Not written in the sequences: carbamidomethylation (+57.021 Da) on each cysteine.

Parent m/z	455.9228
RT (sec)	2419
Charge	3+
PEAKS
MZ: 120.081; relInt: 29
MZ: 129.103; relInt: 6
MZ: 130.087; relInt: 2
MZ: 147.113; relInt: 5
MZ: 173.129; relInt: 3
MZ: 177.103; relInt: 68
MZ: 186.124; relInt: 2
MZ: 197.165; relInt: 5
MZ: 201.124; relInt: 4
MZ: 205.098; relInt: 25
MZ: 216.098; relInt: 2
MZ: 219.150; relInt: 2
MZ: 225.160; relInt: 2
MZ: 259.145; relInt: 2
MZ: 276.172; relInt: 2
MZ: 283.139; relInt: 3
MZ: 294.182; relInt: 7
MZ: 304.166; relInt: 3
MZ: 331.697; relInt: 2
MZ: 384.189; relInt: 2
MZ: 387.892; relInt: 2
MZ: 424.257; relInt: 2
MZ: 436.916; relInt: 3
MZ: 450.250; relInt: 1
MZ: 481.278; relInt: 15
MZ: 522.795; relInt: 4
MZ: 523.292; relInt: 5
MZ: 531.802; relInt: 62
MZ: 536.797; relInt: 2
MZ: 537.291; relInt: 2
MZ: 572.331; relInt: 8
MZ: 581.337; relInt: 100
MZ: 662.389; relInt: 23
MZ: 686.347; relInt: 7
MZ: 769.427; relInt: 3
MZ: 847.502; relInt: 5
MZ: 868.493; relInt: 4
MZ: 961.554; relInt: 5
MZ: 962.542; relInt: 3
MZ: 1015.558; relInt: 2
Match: GFVTNGKPSAIFK
Confidence: 0.99
Lower-ranked matches: nothing close
Precursor mass error: +1.0 ppm; Share of listed intensity explained: 92%; From protein: Protein Hikeshi (HIKESHI, Q53FT3); Precursor neutral mass: 1364.747 Da; Order not shown by the fragments: G6-K7, P8-I11
Ions assigned: 120.081 immonium F, 129.103 y1-H2O, 130.087 y1-NH3, 147.113 y1, 173.129 internal VT-CO, 177.103 a2, 186.124 internal GK, 201.124 internal VT, 205.098 b2, 216.098 internal TN, 276.172 a3, 294.182 y2, 304.166 b3, 331.697 y6^2, 387.892 y11^3, 424.257 y8^2, 436.916 y12^3, 450.250 precursor-NH3^3, 481.278 y9^2, 522.795 y10-H2O^2, 523.292 y10-NH3^2, 531.802 y10^2, 536.797 b11^2, 572.331 y11-H2O^2, 581.337 y11^2, 662.389 y6, 847.502 y8, 961.554 y9

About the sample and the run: Sample: Homo sapiens. The peptide ions were fragmented by HCD.